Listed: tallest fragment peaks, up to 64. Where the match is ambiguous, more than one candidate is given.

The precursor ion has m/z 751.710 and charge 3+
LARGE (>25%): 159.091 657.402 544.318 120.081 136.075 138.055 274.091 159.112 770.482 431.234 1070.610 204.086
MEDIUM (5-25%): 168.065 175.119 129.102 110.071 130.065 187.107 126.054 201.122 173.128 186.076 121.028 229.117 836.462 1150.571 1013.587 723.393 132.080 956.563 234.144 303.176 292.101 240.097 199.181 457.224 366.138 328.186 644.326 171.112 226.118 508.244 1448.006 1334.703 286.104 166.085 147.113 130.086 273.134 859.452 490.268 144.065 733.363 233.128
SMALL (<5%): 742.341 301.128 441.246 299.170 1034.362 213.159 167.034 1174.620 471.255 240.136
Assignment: SVYC(cam)DQETSLGGWLLIQQR (90%)
Modifications: carbamidomethylation on C4
Formula: C98H153N27O32S
Calculated monoisotopic mass: 2252.0896 Da
Matched intensity: 51%
Assignments: immonium W (159.09), y5 (657.40), y4 (544.32), immonium Y (136.08), a2 (159.11), y6 (770.48), y3 (431.23), y9 (1070.61), y1 (175.12), b2 (187.11), internal SL (201.12), internal SL-CO (173.13), y8 (1013.59), y7 (956.56), y2 (303.18), internal LG (171.11), internal GGW (301.13)

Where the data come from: The specimen is from Homo sapiens. Fragmentation: HCD.